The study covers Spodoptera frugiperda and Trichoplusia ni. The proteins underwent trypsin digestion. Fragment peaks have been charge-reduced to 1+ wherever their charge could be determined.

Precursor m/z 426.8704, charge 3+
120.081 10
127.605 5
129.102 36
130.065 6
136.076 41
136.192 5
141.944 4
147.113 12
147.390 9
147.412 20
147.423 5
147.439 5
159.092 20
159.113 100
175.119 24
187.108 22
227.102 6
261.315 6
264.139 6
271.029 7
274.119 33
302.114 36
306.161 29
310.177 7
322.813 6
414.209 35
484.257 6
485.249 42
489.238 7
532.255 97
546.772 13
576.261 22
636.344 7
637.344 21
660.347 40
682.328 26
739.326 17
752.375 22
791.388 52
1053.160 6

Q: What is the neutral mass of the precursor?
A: The expression (m/z − 1.00728) × 3 evaluates to 1277.589 Da.

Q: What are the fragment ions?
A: 159.092 is imm(W), 159.113 is a2, 175.119 is y1, 187.108 is b2, 227.102 is internal-PE, 274.119 is internal-DW-CO, 302.114 is internal-DW, 306.161 is y2, 489.238 is y7 2+, 532.255 is y4, 660.347 is y5, 791.388 is y6

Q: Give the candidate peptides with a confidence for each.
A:
1. SVDWMKPEMR - 0.99

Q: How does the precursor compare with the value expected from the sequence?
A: The computed m/z is 426.8705; the error is therefore -0.2 ppm.

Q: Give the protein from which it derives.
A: SUMO-activating enzyme subunit 1 (LOC113503216, A0A7E5WKQ0, Trichoplusia ni), residues 215 to 224.